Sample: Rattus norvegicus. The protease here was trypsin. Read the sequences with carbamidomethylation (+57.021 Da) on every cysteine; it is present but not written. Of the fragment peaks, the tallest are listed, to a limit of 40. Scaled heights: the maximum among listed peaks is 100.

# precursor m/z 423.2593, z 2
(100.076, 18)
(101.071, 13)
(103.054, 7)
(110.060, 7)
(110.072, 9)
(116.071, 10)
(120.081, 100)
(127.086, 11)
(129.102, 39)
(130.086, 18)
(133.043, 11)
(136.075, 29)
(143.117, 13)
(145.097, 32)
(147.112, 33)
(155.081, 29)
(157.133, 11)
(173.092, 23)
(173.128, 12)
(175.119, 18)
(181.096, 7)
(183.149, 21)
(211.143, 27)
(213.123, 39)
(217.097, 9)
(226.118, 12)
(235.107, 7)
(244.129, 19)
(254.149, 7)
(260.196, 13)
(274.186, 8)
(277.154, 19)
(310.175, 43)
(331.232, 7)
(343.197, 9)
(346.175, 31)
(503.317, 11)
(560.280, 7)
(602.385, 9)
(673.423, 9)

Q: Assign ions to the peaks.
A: 129.102 [y1-H2O], 147.112 [y1], 145.097 [a2], 155.081 [b2-H2O], 173.092 [b2], 244.129 [b3], 130.086 [y1-NH3], 260.196 [y2], 226.118 [b3-H2O], 503.317 [y5], 343.197 [b4], 673.423 [y7], 602.385 [y6], 331.232 [y3]

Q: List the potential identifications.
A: ATAVTAALK [0.99]

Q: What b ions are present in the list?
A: b2, b3 and b4.

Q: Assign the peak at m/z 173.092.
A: The ion observed at m/z 173.092 is b2. It represents the first 2 residues (AT), charge 1+.